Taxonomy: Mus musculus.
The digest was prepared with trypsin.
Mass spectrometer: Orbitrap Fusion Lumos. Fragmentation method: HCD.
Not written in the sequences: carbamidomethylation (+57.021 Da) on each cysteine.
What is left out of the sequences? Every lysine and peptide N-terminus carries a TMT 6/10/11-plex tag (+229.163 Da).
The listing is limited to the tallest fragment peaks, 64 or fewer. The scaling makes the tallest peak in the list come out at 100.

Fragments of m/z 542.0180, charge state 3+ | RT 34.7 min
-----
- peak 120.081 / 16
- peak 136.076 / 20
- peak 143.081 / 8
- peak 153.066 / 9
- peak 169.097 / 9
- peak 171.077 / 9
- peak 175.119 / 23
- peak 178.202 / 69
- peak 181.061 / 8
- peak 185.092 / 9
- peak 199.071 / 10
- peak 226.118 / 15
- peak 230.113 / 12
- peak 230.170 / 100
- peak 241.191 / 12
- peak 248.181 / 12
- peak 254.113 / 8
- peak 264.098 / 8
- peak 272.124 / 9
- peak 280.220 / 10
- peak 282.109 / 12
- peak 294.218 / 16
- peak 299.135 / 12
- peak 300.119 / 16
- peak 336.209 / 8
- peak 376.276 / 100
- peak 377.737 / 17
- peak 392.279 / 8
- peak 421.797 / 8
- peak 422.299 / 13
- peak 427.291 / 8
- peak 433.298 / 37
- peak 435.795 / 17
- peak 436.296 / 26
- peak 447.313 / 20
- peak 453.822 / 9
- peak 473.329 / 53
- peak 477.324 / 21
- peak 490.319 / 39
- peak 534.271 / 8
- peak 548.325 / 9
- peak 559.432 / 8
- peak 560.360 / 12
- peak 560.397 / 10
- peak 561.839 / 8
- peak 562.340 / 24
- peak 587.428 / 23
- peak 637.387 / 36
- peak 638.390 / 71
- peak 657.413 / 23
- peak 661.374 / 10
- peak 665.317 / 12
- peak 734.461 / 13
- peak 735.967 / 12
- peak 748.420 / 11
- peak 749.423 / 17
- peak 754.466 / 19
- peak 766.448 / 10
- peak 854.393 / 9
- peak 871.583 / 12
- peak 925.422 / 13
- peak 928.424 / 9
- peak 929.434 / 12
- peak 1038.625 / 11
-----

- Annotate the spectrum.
  y1 376.276
y2 473.329
y3 560.360
y4 657.413
y5 754.466
y5²⁺ 377.737
b1 587.428
b1²⁺ 294.218
b3²⁺ 392.279
b4²⁺ 435.795
a1 559.432
whole tag 230.170

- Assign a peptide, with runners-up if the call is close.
  KPVSPPSPK, probability 99%

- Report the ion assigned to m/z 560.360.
  The ion observed at m/z 560.360 is y3. It represents the last 3 residues (SPK), charge 1+.

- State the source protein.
  FH1/FH2 domain-containing protein 1 (Fhod1, Q6P9Q4), residues 521 to 529.

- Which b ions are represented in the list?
  b1, b3 and b4.